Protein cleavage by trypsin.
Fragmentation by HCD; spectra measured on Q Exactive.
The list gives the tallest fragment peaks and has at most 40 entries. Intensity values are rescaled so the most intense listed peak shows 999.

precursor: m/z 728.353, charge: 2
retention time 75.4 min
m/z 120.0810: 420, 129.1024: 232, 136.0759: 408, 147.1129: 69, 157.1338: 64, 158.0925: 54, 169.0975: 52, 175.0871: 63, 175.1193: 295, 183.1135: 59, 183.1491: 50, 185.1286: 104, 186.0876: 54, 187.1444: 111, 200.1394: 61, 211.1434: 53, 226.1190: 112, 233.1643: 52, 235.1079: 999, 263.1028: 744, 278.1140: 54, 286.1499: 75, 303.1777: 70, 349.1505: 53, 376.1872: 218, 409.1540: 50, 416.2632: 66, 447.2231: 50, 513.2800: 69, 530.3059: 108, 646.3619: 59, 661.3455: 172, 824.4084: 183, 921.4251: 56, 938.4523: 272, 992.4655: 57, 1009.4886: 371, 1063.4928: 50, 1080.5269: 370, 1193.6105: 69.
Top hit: DFLAANYMNLQR (confidence 90%)
Molecular formula: C64H98N18O19S
Matched intensity: 85%
Bonds covered: 10 of 11
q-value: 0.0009
Observed mass: 1454.691 Da
Assigned peaks:
m/z 120.0810: Imm-F
m/z 136.0759: Imm-Y
m/z 157.1338: int LA-CO
m/z 158.0925: y1-NH3
m/z 175.1193: y1
m/z 185.1286: int LA
m/z 186.0876: int AN
m/z 235.1079: a2
m/z 263.1028: b2
m/z 278.1140: int NY
m/z 286.1499: y2-NH3
m/z 303.1777: y2
m/z 349.1505: int ANY
m/z 376.1872: b3
m/z 409.1540: int NYM
m/z 416.2632: y3
m/z 447.2231: b4
m/z 513.2800: y4-NH3
m/z 530.3059: y4
m/z 661.3455: y5
m/z 824.4084: y6
m/z 921.4251: y7-NH3
m/z 938.4523: y7
m/z 992.4655: y8-NH3
m/z 1009.4886: y8
m/z 1063.4928: y9-NH3
m/z 1080.5269: y9
m/z 1193.6105: y10